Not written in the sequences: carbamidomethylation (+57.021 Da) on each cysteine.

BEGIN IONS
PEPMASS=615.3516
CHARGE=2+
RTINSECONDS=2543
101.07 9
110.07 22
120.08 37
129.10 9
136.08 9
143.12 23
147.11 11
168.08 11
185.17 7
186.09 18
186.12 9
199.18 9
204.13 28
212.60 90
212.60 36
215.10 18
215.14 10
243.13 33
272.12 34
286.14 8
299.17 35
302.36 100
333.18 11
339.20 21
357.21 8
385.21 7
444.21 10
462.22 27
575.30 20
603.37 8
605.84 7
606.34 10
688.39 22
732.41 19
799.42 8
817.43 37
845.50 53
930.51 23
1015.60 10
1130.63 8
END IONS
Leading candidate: VDGIIQ(deam)ELTLK, probability 50% / VDGILQ(deam)ELTLK, probability 50%
Peaks accounted for, taking the likeliest candidate: 845.50: y7, 272.12: b3, 732.41: y6, 215.10: b2, 147.11: y1, 1015.60: y9, 129.10: y1-18, 286.14: DGI internal, 1130.63: y10, 357.21: a4, 603.37: y5, 385.21: b4

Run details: The origin of the sample is Legionella pneumophila. Proteins were subjected to digestion with trypsin. Data were collected with HCD fragmentation on Q Exactive.